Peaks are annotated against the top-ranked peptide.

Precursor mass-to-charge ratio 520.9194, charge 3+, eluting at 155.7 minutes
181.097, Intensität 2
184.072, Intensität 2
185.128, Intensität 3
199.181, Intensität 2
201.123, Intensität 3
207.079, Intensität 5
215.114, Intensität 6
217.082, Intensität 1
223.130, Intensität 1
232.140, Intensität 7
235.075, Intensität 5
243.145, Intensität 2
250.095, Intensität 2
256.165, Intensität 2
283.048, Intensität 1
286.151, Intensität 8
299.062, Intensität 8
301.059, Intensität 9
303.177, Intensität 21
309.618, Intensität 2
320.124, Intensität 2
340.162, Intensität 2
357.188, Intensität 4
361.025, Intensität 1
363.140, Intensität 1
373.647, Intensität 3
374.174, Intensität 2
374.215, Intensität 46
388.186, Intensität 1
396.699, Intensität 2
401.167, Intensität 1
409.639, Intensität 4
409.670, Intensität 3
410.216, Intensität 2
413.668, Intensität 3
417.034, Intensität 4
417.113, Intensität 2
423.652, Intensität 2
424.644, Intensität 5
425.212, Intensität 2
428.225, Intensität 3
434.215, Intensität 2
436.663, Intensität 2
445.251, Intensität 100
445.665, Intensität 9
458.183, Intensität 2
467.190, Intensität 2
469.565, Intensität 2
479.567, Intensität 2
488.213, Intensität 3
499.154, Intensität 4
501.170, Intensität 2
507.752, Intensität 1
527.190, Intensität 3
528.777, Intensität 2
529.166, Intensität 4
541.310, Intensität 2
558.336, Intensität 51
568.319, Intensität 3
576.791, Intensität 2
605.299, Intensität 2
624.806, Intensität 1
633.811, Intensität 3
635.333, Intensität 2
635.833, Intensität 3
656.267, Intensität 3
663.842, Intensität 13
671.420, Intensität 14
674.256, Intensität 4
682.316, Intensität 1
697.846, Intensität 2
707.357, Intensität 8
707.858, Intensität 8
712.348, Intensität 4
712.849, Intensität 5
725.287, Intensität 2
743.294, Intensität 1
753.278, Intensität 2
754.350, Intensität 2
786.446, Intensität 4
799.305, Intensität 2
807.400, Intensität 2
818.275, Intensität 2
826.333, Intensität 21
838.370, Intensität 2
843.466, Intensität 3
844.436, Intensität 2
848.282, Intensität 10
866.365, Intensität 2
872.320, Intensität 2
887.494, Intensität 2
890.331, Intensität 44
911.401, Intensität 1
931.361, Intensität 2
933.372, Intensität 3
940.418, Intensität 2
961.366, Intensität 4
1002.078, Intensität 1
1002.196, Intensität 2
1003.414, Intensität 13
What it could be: unassigned
Measured neutral mass: 1559.736 Da

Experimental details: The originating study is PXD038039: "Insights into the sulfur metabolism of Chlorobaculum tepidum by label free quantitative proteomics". Derived from Chlorobaculum tepidum TLS. Conditions of this sample: material: whole cell lysate; time: 40 hours post incubation. The proteins underwent trypsin digestion. Fragmentation method: HCD.